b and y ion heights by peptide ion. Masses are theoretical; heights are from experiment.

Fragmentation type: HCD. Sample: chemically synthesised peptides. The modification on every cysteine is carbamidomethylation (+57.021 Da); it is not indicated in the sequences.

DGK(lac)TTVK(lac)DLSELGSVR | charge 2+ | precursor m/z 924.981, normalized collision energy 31
175.119	33	y1
274.187	10	y2
361.219	14	y3
373.172	98	b3
418.241	34	y4
474.219	22	b4
531.325	24	y5
575.267	5	b5
588.317	4	y10^2+
660.367	21	y6
674.336	3	b6
716.364	4	b12^2+
747.400	37	y7
788.391	3	b14^2+
838.957	2	y14^2+
860.484	30	y8
867.468	4	y15^2+
874.452	2	b7
975.511	62	y9
989.479	4	b8
1102.563	1	b9
1175.627	100	y10
1274.695	38	y11
1375.743	57	y12
1431.721	1	b12
1476.790	40	y13
1488.743	1	b13

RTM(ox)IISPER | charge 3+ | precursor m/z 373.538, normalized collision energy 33
175.119	66	y1
201.111	11	y3^2+
203.099	20	b3^2+
244.627	1	y4^2+
258.156	9	b2
304.162	8	y2
401.214	36	y3
405.191	76	b3
488.246	100	y4
518.276	40	b4
601.330	16	y5
631.360	4	b5
714.414	1	y6

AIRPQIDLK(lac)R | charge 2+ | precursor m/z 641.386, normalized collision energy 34
175.119	85	y1
185.128	12	b2
341.230	37	b3
375.235	3	y2
471.274	13	y7^2+
488.319	76	y3
549.325	5	y8^2+
566.341	4	b5
603.346	6	y4
679.425	6	b6
716.430	8	y5
794.452	88	b7
844.489	4	y6
907.536	23	b8
941.541	100	y7
1107.652	20	b9

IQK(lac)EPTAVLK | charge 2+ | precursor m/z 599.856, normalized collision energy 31
147.113	62	y1
242.150	81	b2
260.197	49	y2
314.705	3	y6^2+
359.265	13	y3
379.226	1	y7^2+
430.302	8	y4
442.266	50	b3
470.261	4	b8^2+
479.284	8	y8^2+
526.803	2	b9^2+
531.350	2	y5
571.309	8	b4
628.403	98	y6
668.361	6	b5
757.445	66	y7
939.515	7	b8
957.562	100	y8
1085.620	1	y9